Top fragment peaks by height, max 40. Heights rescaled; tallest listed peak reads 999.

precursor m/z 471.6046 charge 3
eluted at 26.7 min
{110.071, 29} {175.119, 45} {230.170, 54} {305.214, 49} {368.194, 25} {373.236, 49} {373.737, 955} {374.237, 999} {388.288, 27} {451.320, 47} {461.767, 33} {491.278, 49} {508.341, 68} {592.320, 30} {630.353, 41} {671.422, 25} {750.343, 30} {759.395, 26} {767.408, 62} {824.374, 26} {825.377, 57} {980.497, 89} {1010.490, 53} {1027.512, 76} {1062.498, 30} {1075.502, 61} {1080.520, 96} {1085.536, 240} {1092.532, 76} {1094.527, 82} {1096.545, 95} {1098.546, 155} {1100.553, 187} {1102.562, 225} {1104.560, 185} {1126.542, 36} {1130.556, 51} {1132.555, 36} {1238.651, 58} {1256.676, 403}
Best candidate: (+304.21)-ADREEGK(+304.21)
ID confidence: very likely, 90%
Other candidates: none in contention
Molecular formula: C47[13C]14H103N13[15N]4O20; Precursor mass error: +0.2 ppm; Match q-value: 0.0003; Measured neutral mass: 1411.792 Da; Order not shown by the fragments: A1-D2, R3-E5
Peak annotations:
{110.071, 29}(?) {175.119, 45}(?) {230.170, 54}(?) {305.214, 49}(cleaved tag) {368.194, 25}(?) {373.236, 49}(?) {373.737, 955}(?) {374.237, 999}(?) {388.288, 27}(?) {451.320, 47}(y1) {461.767, 33}(y5++) {491.278, 49}(b2) {508.341, 68}(y2) {592.320, 30}(?) {630.353, 41}(b3-NH3) {671.422, 25}(?) {750.343, 30}(?) {759.395, 26}(b4-NH3) {767.408, 62}(?) {824.374, 26}(?) {825.377, 57}(?) {980.497, 89}(?) {1010.490, 53}(?) {1027.512, 76}(?) {1062.498, 30}(?) {1075.502, 61}(?) {1080.520, 96}(?) {1085.536, 240}(?) {1092.532, 76}(?) {1094.527, 82}(?) {1096.545, 95}(?) {1098.546, 155}(?) {1100.553, 187}(?) {1102.562, 225}(?) {1104.560, 185}(?) {1126.542, 36}(?) {1130.556, 51}(?) {1132.555, 36}(?) {1238.651, 58}(?) {1256.676, 403}(?)

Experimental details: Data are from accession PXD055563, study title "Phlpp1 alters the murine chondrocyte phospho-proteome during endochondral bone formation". The sample analysed here came from Mus musculus. Experimental condition: material: chondrocytes; extract: total protein (unenriched); fraction: 06. The proteins were cleaved with trypsin. The instrument was Orbitrap Fusion Lumos.